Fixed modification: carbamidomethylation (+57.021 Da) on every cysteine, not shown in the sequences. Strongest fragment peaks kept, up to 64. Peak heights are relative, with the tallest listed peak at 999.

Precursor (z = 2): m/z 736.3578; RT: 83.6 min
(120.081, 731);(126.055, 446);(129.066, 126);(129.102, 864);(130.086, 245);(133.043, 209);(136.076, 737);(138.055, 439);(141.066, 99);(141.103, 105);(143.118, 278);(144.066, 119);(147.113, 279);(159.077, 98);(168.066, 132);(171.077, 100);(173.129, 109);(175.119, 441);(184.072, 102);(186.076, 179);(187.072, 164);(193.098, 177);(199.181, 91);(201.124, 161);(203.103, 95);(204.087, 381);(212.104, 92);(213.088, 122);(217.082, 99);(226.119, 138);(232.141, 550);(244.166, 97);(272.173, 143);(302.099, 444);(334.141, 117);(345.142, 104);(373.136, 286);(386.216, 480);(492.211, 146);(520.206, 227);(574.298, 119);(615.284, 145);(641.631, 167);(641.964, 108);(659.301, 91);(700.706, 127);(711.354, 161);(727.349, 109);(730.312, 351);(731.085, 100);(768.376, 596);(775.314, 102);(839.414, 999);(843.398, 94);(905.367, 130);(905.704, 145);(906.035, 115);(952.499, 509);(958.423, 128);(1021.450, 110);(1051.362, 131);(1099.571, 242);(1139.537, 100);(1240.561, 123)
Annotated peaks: 175.119 -> y1 +R | 232.141 -> y2 +G | 574.298 -> y5 +NID | 711.354 -> y6 +H | 768.376 -> y7 +G | 839.414 -> y8 +A | 952.499 -> y9 +I | 1099.571 -> y10 +F | 187.072 -> b2 +AD | 302.099 -> b3 +D | 373.136 -> b4 +A | 520.206 -> b5 +F | 1240.561 -> b12 | 615.284 -> b6-H2O | 159.077 -> a2 | 345.142 -> a4 | 492.211 -> a5 | 727.349 -> parent-H2O++ | 334.141 -> int DAF | 120.081 -> imm(F)
Sequence: ADDAFIAGHNIDGR, confident, 99%
Modified residues: none | Elemental formula: C62H94N20O22 | Matched intensity: 42% | Bonds covered: 10 of 13 | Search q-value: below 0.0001 | From protein: Fatty acid synthase (A0A8R2R2F9) | Residues: 877-890 | Organism: Bombyx mori | Stretches of unproven order: A1-D2, N10-D12

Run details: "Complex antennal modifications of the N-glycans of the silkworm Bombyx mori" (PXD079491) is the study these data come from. The biological source of the sample is Bombyx mori. Silkworm proteins, HILIC-enriched and trypsin-digested in solution (or gel bands in-gel digested), run on an Ultimate 3000 nano-HPLC with PepMap precolumn and a Q Exactive HF by LC-MS/MS. Experimental condition: extract: HILIC glycopeptide enrichment, trypsin in-solution digest. Enzyme used for proteolysis: trypsin. The instrument in this experiment was Q Exactive HF; ions were fragmented by HCD.